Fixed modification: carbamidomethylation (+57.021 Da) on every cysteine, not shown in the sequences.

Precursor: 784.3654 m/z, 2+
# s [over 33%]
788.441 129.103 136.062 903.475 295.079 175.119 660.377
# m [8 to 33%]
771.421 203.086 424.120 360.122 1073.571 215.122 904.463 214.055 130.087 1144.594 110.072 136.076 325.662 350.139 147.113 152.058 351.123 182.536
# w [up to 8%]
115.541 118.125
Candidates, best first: {"M(+15.99)M(+15.99)EAAVDQPAAFVR": 0.99}
Modified residues: oxidation on M1 and oxidation on M2 | Molecular formula: C66H106N18O22S2 | Calculated mass: 1566.7170 Da | Error: -0.5 ppm | Intensity explained: 53% | Bonds covered: 7 of 13 | Precursor neutral mass: 1566.716 Da | Residues whose order the peaks leave open: A5-V6, P9-V13
Labelled peaks: 175.119 [y1]; 295.079 [b2]; 360.122 [b3-CH4SO]; 424.120 [b3]; 660.377 [y6]; 771.421 [y7-NH3]; 788.441 [y7]; 903.475 [y8]; 1073.571 [y10]; 1144.594 [y11]

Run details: Proteomics-type runs of Bacillus samples. Sample conditions: organism: Bacillus sp. For digestion, trypsin was used.